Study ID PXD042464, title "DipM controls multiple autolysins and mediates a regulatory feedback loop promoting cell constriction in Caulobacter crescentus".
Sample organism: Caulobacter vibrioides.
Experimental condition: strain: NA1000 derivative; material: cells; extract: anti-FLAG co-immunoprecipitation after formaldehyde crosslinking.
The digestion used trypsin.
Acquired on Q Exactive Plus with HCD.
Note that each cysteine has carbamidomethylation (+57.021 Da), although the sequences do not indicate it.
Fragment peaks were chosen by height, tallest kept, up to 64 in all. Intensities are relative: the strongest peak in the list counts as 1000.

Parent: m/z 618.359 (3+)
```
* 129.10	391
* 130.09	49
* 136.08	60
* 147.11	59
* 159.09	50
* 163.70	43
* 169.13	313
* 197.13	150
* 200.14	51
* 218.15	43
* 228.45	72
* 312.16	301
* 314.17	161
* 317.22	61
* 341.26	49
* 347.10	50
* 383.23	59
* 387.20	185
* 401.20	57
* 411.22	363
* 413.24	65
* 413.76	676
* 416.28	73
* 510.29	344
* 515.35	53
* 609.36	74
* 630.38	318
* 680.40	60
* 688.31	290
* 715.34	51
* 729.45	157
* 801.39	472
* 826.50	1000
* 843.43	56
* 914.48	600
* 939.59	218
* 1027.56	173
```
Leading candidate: AKAAGCELLLPVDVVVAK [99%]
Mods: only the fixed ones
Chemical formula: C83H145N21O24S
Calculated monoisotopic mass: 1852.0492 Da
Intensity explained: 91%
Backbone bonds with an ion: 12 of 17
Protein match: Phosphoglycerate kinase (pgk, B8H4J9)
Location: 253-270
Organism: Caulobacter vibrioides
Order not shown by the fragments: A1-K2, A3-E7
Peak annotations: 129.10 [y1-H2O], 130.09 [y1-NH3], 147.11 [y1], 169.13 [internal-PV-CO], 197.13 [internal-PV], 200.14 [b2], 218.15 [y2], 312.16 [internal-PVD], 314.17 [internal-VDV], 317.22 [y3], 347.10 [internal-GCE], 401.20 [b8++], 411.22 [internal-PVDV], 413.24 [internal-VDVV], 413.76 [y8++], 416.28 [y4], 510.29 [internal-PVDVV], 515.35 [y5], 609.36 [internal-PVDVVV], 630.38 [y6], 688.31 [b7], 729.45 [y7], 801.39 [b8], 826.50 [y8], 914.48 [b9], 939.59 [y9], 1027.56 [b10]